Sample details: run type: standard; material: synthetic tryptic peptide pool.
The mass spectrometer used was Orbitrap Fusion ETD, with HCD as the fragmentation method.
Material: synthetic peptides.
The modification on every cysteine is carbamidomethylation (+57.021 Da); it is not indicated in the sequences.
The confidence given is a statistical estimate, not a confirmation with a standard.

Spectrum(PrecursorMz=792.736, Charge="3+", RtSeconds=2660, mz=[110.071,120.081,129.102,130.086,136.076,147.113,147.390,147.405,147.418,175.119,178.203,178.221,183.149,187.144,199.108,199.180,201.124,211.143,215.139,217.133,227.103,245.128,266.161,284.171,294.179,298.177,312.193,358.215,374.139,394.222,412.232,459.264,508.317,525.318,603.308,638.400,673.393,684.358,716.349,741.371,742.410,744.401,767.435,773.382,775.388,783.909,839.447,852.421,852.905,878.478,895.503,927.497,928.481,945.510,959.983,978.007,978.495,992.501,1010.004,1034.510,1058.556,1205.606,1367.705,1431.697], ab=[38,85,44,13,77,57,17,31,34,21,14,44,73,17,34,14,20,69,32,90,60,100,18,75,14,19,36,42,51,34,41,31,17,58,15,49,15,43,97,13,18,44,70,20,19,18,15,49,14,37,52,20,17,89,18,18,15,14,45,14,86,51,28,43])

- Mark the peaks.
  147.113: y1 +K, 284.171: y2 +H, 412.232: y3 +Q, 525.318: y4 +L, 638.400: y5 +L, 767.435: y6 +E, 895.503: y7 +Q, 1058.556: y8 +Y, 1205.606: y9 +M[+15.9949], 603.308: y9²⁺, 1431.697: y11 +PE, 716.349: y11²⁺, 773.382: y12²⁺ +N, 852.421: y14²⁺ +SA, 1010.004: y17²⁺ +TTL, 245.128: b2 +FP, 358.215: b3 +I, 459.264: b4 +T, 673.393: b6 +TL, 945.510: b9 +SAN, 129.102: y1-H2O, 130.086: y1-NH3, 266.161: y2-H2O, 394.222: y3-H2O, 878.478: y7-NH3, 1367.705: y11-CH4SO, 684.358: y11-CH4SO²⁺, 741.371: y12-CH4SO²⁺, 978.007: y17-CH4SO²⁺, 742.410: b7-H2O, 927.497: b9-H2O, 928.481: b9-NH3, 217.133: a2, 183.149: internal PI-CO, 187.144: internal IT-CO, 199.108: internal PE-CO, 201.124: internal LS, 211.143: internal PI, 215.139: internal IT, 227.103: internal PE, 294.179: internal PIT-H2O, 312.193: internal PIT, 374.139: internal PEM[+15.9949], 110.071: H immonium, 120.081: F immonium, 136.076: Y immonium, 978.495: y17-CH4SO²⁺ iso1

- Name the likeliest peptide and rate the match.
  FPITTLSANPEM[+15.9949]YQELLQHK, 95%

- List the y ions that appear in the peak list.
  y1, y2, y3, y4, y5, y6, y7, y8, y9, y11, y12, y14 and y17.